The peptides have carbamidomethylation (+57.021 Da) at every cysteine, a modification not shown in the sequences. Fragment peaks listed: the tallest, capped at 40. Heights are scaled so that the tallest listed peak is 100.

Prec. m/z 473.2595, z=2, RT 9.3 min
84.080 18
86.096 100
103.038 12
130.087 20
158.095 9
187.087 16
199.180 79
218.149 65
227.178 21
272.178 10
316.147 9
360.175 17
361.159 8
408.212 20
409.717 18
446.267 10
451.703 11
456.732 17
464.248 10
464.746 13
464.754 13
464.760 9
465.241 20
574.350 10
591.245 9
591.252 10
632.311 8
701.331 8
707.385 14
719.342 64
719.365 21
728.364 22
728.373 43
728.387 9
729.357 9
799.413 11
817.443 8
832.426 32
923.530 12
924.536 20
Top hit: ILGGHLDAK plus a sodium ion in place of a proton (+21.982 Da), site not determined
Posterior probability: 0.90
Marked peaks:
immonium K-NH3 84.080
immonium L/I 86.096
y1-NH3 130.087
a2 199.180
y2 218.149
b2 227.178
y7^2+ 360.175
p-NH3^2+ 464.746
y7-H2O 701.331
y7 719.342
b7 728.373
y8 832.426

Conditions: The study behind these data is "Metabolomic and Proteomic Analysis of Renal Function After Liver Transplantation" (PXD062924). The analysed material came from Homo sapiens. Serum from liver transplant recipients with normal or impaired kidney function after transplantation, plus one patient whose kidney function recovered, was profiled by untargeted metabolomics and proteomics at 2 and 5 weeks post-transplant. The runs deposited here are repeated iterative MS/MS acquisitions of a pooled, albumin and immunoglobulin depleted serum digest used for peptide identification. Serum digested with EasyPep kit; pooled serum depleted of HSA/immunoglobulin; reversed-phase AdvanceBio peptide mapping column, 0.1% formic acid/acetonitrile 51 min gradient; Agilent Q-TOF 6546, positive ESI, iterative MS/MS on pooled sample. Sample details: run type: pooled QC; method: iterative MS/MS, 4 µl injection, HSA/immunoglobulin depleted. Peptides were generated by digestion with trypsin. Which fragmentation method? CID.